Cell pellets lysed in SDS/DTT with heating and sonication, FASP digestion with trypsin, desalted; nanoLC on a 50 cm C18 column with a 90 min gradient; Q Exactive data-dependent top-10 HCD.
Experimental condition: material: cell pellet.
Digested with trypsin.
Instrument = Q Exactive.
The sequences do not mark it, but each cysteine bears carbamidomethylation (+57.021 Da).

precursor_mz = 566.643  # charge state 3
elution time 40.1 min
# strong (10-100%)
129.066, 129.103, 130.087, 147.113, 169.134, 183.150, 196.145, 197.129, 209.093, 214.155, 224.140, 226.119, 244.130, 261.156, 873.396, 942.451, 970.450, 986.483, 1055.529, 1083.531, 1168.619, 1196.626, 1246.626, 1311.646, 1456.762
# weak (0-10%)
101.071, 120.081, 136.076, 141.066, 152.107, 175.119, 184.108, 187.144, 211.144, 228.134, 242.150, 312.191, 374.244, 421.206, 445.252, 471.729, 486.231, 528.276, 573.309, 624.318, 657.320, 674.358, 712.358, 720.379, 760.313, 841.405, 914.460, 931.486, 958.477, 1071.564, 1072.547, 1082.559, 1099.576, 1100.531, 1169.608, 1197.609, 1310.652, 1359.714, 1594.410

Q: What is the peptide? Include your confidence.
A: QIPLTERDEEIINK
Match confidence: very strong

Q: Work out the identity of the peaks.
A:
101.071 a1
129.103 y1-H2O
130.087 y1-NH3
147.113 y1
214.155 a2
224.140 b2-H2O
242.150 b2
244.130 y2-NH3
261.156 y2
312.191 int(PLT)
374.244 y3
720.379 y12-NH3++
1082.559 b9
1246.626 y10
1359.714 y11
1456.762 y12
Probably co-isolated: ERLEEISGLTQAQAR [z=3] - y1 175.119, y4 445.252, b4 528.276, y5 573.309, b5 657.320, y6 674.358, b8 914.460